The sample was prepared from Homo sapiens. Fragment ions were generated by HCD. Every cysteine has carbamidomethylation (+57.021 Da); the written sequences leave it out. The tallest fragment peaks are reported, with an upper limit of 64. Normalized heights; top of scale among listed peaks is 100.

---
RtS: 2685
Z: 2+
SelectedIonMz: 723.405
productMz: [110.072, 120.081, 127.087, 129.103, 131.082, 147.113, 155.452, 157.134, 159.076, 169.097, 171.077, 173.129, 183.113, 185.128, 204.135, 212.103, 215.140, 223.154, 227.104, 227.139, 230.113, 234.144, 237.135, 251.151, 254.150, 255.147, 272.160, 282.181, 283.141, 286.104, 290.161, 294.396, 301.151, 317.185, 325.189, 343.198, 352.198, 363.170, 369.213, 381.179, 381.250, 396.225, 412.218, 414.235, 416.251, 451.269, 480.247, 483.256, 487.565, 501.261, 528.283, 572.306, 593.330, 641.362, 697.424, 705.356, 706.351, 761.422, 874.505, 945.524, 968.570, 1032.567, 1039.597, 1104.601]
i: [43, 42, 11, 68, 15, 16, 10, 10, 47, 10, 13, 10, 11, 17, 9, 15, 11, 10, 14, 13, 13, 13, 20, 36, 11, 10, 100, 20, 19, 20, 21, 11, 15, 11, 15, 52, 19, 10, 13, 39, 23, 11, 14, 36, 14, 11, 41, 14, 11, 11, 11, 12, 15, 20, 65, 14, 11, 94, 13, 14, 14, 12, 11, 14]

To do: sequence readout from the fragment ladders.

The uncharged mass of the precursor at m/z 723.405 (2+) is 1444.795 Da.

y ladder from the C-terminus, baseline water + proton = 19.018:
y1 147.113: +128.095 = K
y2 234.144: +87.031 = S
y3 381.179: +147.035 = M(+15.99)
y4 480.247: +99.068 = V
y5 593.330: +113.083 = L/I
y7 761.422: +168.092 = a gap that may be A + P (this step gives no order)
y8 874.505: +113.083 = L/I
y10 1032.567: +158.062 = a gap that may be A + S, or G + T (this step gives no order)
From the last y ion up to MH+: 413.24 = a gap that this step does not resolve

b series (read from the N-terminus; start 1.007, a proton):
b2 159.076: +158.069 = a gap that may be A + S, or G + T (this step gives no order)
b3 272.160: +113.084 = L/I
b4 343.198: +71.038 = A
b5 414.235: +71.037 = A
b6 501.261: +87.026 = S
b7 572.306: +71.045 = A

Sequence with mass gaps: [158.069]LAASAL[168.092]LVM[+15.9949]SK. Each L may be isoleucine.

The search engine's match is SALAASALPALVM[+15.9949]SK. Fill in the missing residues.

Gap 158.069 -> SA (158.069)
Gap 168.092 -> PA (168.090)
Total: 1444.796 Da calculated, 1444.795 Da from the precursor.

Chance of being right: 99%
Fragment annotation:
m/z 129.103: y1-18
m/z 131.082: a2
m/z 147.113: y1
m/z 157.134: internal AL-28
m/z 159.076: b2
m/z 169.097: internal PA
m/z 185.128: internal AL
m/z 212.103: internal AAS-18
m/z 230.113: internal AAS
m/z 234.144: y2
m/z 254.150: b3-18
m/z 272.160: b3
m/z 282.181: internal ALP
m/z 301.151: internal AASA
m/z 325.189: b4-18
m/z 343.198: b4
m/z 363.170: y3-18
m/z 369.213: internal SALP
m/z 381.179: y3
m/z 381.250: internal PALV
m/z 396.225: b5-18
m/z 414.235: b5
m/z 416.251: y4-64
m/z 480.247: y4
m/z 483.256: b6-18
m/z 501.261: b6
m/z 528.283: internal PALVM[+15.9949]
m/z 572.306: b7
m/z 593.330: y5
m/z 697.424: y7-64
m/z 761.422: y7
m/z 874.505: y8
m/z 968.570: y10-64
m/z 1032.567: y10